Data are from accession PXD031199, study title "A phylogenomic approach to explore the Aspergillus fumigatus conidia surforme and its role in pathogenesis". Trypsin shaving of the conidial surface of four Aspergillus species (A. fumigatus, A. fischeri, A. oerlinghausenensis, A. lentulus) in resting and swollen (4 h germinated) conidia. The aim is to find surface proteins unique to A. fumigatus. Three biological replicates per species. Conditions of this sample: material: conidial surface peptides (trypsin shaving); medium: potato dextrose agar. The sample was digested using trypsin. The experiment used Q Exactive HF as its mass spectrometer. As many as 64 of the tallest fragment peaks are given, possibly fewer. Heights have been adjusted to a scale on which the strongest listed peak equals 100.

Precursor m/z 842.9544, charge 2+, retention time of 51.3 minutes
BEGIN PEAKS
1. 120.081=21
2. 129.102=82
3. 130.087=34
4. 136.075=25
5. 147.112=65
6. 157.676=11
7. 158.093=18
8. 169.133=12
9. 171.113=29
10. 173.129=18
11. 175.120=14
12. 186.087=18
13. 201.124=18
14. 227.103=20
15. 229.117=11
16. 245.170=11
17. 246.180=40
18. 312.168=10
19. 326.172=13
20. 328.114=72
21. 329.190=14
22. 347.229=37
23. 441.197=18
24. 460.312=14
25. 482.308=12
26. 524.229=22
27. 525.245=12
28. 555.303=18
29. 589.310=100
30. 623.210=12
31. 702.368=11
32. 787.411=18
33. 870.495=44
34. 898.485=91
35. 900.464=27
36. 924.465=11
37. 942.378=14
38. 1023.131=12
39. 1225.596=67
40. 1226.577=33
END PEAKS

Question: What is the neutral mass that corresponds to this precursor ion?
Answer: 1683.894 Da, which is the difference m/z − 1.00728 multiplied by 2.

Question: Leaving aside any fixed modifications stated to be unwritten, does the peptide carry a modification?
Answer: None.

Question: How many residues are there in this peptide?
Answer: The peptide has 15 residues.

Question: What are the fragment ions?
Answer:
147.11: y1+ +K
246.18: y2+ +V
347.23: y3+ +T
460.31: y4+ +I
787.41: y7+ +PDD
186.09: b2+ +NA
555.30: b5+ +NVR
702.37: b6+ +F
898.49: b8+ +PV
1225.60: b11+ +PDD
129.10: y1-H2O+
130.09: y1-NH3+
158.09: a2+
870.50: a8+
173.13: int(TV-CO)
201.12: int(TV)
229.12: int(DI)
328.11: int(PDD)
441.20: int(PDDI)
120.08: immonium F

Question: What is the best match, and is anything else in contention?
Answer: {"NANVRFPVPDDITVK": 0.99}

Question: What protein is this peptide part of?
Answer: Class I hydrophobin 1 (rodA, P41746, Aspergillus fumigatus), residues 36 to 50; the same sequence is also encoded elsewhere (other genes: 4).

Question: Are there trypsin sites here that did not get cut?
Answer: Yes; the enzyme missed 1, after R5.

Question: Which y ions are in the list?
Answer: y1, y2, y3, y4 and y7.